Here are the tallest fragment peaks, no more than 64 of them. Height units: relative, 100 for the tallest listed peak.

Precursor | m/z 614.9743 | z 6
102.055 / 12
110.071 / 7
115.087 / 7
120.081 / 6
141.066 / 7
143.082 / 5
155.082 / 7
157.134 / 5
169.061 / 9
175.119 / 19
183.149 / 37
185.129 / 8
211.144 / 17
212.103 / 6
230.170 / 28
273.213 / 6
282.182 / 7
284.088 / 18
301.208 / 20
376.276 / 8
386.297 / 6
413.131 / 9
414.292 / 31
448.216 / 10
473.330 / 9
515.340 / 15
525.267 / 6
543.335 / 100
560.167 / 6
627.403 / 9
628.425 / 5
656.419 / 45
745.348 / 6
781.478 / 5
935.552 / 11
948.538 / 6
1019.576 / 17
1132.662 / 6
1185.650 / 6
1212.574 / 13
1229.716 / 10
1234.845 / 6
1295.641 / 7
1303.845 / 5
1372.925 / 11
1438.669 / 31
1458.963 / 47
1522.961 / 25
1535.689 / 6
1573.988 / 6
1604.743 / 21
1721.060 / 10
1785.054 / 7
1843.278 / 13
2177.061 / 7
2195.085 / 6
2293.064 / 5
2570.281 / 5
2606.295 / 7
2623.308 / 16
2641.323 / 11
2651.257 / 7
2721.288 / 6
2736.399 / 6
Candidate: (+229.16)-ALELPLAAS(+79.97)SIPRPRTPS(+79.97)PESHRSPAEGSER (outside chance) / (+229.16)-ALELPLAASSIPRPRT(+79.97)PS(+79.97)PESHRSPAEGSER (outside chance) / (+229.16)-ALELPLAASS(+79.97)IPRPRTPS(+79.97)PESHRSPAEGSER (outside chance)
Source protein: Microtubule-associated protein 1S (MAP1S, Q66K74) | Position in protein: 623-653 | Organism: Homo sapiens
Assignments (top candidate): [(102.055, "immonium E"), (110.071, "immonium H"), (115.087, "int(AA-CO)"), (143.082, "int(AA)"), (157.134, "int(LA-CO)"), (175.119, "y1"), (183.149, "int(LP-CO)"), (185.129, "int(LA)"), (211.144, "int(LP)"), (230.170, "cleaved tag"), (273.213, "a1"), (282.182, "int(PLA)"), (301.208, "b1"), (386.297, "a2"), (414.292, "b2"), (448.216, "y4"), (515.340, "a3"), (543.335, "b3"), (628.425, "a4"), (656.419, "b4"), (745.348, "y7"), (1212.574, "y11"), (1438.669, "y13"), (1604.743, "y15-H3PO4"), (2293.064, "y20-NH3"), (2721.288, "y25-H3PO4")]

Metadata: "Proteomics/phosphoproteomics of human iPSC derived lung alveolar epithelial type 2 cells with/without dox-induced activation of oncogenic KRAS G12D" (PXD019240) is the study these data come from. The sample comes from Homo sapiens. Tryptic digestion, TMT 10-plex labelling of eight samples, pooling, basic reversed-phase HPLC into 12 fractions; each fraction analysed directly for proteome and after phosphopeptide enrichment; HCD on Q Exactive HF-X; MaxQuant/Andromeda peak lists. Sample details: strain: iPSC line with NKX2-1 GFP and SFTPC tdTomato reporters; material: iPSC-derived alveolar epithelial type 2 cells; genotype: doxycycline-inducible KRAS G12D in AAVS1; extract: phosphopeptide enrichment; tmt mix: doxycycline vs vehicle. Protein digestion was performed with trypsin. Instrument for these spectra: Q Exactive HF-X. The peak lists were processed by MaxQuant, which moves fragments of known charge to their 1+ m/z.